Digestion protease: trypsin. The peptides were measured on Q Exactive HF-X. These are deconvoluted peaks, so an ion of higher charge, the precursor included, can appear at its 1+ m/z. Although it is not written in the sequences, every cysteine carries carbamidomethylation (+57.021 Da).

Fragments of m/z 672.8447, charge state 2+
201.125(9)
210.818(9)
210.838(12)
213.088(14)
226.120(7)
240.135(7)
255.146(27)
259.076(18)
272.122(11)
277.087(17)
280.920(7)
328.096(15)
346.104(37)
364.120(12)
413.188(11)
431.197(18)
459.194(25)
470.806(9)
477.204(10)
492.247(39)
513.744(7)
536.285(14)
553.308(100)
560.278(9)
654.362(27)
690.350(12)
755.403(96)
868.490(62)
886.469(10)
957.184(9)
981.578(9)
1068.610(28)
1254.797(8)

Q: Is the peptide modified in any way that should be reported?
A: Yes, list oxidation on M2.

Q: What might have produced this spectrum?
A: EM(+15.99)SLITTPPPSR
Confidence in the match: 0.99

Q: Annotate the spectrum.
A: 201.125 SL internal, 213.088 b2-64, 259.076 b2-18, 277.087 b2, 346.104 b3-18, 364.120 b3, 459.194 b4-18, 477.204 b4, 536.285 y5-17, 553.308 y5, 654.362 y6, 755.403 y7, 868.490 y8, 981.578 y9, 1068.610 y10

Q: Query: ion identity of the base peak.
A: Ion: y5. m/z: 553.308. Corresponds to the last 5 residues (PPPSR), charge 1+.